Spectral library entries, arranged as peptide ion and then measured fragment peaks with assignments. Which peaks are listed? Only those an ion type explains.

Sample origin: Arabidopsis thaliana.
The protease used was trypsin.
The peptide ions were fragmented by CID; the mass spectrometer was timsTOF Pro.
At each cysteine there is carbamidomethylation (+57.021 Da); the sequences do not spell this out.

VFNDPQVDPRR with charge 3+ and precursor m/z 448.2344
219.150;6% [a2]
321.695;5% [y5 2+]
327.132;3% [internal NDP]
341.149;8% [internal DPQ]
377.148;8% [internal FND]
410.270;7% [y3-H2O]
428.278;49% [y3]
491.761;12% [y8 2+]
526.283;8% [y4-NH3]
543.306;5% [y4]
548.783;14% [y9 2+]
622.315;27% [y10 2+]
625.354;2% [y5-NH3]
642.382;12% [y5]
701.338;7% [b6]
849.465;4% [y7-H2O]
867.489;100% [y7]
Probability: 0.99

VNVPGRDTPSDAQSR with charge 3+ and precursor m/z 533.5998
262.153;2% [y2]
390.213;1% [y3]
429.547;3% [y12 3+]
429.883;3% [y12 3+ M+1]
461.248;5% [y4]
576.274;7% [y5]
586.779;2% [y11-NH3 2+]
595.288;8% [y11 2+]
634.807;4% [y12-H2O 2+]
643.817;55% [y12 2+]
663.307;1% [y6]
693.338;12% [y13 2+]
741.866;3% [y14-NH3 2+]
760.368;3% [y7]
839.450;3% [b8]
1286.623;100% [y12]
1385.703;45% [y13]
1499.752;48% [y14]
Probability: 0.98